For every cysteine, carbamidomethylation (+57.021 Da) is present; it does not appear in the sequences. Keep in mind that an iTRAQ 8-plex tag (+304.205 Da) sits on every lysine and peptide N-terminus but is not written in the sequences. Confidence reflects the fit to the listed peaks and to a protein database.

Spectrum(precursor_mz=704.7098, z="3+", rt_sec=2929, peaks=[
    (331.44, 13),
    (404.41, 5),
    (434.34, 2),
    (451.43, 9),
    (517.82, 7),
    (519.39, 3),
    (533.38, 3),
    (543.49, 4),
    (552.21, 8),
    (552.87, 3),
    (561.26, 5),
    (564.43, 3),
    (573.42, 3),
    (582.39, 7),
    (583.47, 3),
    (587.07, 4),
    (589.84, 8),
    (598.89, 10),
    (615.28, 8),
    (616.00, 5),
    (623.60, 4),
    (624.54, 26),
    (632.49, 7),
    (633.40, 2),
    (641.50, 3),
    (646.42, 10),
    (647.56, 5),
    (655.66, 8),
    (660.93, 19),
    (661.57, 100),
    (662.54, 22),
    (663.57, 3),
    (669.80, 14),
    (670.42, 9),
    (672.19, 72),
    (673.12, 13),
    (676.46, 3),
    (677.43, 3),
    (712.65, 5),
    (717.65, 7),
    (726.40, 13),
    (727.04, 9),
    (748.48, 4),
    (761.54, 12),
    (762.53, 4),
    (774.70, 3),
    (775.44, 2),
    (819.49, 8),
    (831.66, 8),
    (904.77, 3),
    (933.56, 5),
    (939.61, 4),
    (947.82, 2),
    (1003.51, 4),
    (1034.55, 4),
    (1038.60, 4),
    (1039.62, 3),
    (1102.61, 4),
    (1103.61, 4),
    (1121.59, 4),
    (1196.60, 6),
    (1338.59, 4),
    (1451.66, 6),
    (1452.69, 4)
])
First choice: EDQAANTSCGLPLK, 0.99
PTMs: only the fixed ones; Molecular formula: C75[13C]14H150N24[15N]2O30S; Precursor error: -3.1 ppm; Share of listed intensity explained: 45%; Observed mass: 2111.108 Da
Fragment annotation:
- y1, 451.43
- y2, 564.43
- y3, 661.57
- y3++, 331.44
- y4, 774.70
- b4, 748.48
- b5, 819.49
- b6, 933.56
- b7, 1034.55
- b7++, 517.82
- b8, 1121.59
- b9++, 641.50
- b10, 1338.59
- b10++, 669.80
- b11, 1451.66
- b11++, 726.40
- b8-H2O++, 552.21
- b10-H2O++, 660.93
- y5 or b13++, 831.66
- y3 isotope, 662.54
- b11 isotope, 1452.69

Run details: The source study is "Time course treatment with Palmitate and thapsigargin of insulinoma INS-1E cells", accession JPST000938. Origin (species): Rattus rattus. Sample details: material: INS-1E insulinoma cells; strain: INS-1E. The peptides result from digestion with trypsin. The measurements used LTQ Orbitrap Velos as the mass spectrometer and CID for fragmentation. Fragments were measured at unit resolution, so match them within 0.5 m/z.